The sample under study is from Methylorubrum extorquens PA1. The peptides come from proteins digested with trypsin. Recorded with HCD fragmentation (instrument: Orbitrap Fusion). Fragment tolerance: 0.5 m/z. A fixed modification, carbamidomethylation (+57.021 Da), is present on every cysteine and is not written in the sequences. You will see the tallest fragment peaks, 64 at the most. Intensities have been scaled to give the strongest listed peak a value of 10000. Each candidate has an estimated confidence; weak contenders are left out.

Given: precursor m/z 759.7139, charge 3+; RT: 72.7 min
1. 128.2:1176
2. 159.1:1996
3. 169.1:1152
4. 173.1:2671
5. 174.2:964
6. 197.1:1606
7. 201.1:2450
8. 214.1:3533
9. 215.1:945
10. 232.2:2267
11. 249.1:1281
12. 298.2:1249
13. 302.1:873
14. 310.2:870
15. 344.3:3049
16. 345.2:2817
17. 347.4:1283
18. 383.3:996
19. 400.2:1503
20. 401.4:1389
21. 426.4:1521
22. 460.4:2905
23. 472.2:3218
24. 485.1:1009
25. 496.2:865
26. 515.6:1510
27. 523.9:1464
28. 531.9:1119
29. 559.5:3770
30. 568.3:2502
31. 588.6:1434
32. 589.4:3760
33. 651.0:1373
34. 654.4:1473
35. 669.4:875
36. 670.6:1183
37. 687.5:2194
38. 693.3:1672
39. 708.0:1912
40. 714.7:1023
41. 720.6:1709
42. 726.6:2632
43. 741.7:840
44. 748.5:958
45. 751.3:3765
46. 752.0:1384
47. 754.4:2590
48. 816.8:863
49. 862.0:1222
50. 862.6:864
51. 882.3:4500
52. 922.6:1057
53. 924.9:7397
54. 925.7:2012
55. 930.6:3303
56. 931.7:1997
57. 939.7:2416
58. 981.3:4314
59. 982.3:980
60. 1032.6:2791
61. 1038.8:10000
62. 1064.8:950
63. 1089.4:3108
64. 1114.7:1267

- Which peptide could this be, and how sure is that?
  VNWDPVDHTVLANEQVIDGR [high]

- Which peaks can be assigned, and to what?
  - 882.3: y16²⁺
- 559.5: y5
- 214.1: b2
- 930.6: y8
- 1089.4: y19²⁺
- 344.3: y6²⁺
- 460.4: y4
- 1032.6: y18²⁺
- 726.6: y13²⁺
- 939.7: y17²⁺
- 232.2: y2
- 687.5: y6
- 931.7: y8 isotope
- 159.1: Imm-W
- 400.2: b3
- 588.6: y16³⁺
- 347.4: y3
- 1114.7: y10
- 383.3: b3-NH3
- 669.4: y6-H2O

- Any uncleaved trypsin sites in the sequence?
  Zero missed sites.

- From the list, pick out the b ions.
  b2 and b3.